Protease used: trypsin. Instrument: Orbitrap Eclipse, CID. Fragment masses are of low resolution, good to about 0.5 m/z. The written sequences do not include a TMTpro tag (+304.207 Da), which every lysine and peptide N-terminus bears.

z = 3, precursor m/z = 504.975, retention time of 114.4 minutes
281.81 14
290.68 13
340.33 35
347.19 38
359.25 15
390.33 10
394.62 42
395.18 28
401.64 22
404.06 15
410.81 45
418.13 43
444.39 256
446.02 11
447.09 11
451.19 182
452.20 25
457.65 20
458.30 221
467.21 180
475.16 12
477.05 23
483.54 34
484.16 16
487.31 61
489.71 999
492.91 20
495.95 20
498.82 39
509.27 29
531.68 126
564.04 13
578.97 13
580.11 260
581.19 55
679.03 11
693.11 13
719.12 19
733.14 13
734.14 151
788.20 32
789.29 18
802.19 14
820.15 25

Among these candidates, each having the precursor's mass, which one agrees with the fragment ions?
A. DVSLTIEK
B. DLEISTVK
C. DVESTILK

A fits best. Matching b and y ions: 7 for A, 1 for B and 2 for C.

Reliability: 90%
What each peak is: 347.19 y3(2+), 401.64 b5-H2O(2+), 410.81 b5(2+), 451.19 y1, 452.20 y1 iso1, 458.30 b6-H2O(2+), 467.21 b6(2+), 531.68 b7(2+), 580.11 y2, 581.19 y2 iso1, 820.15 b5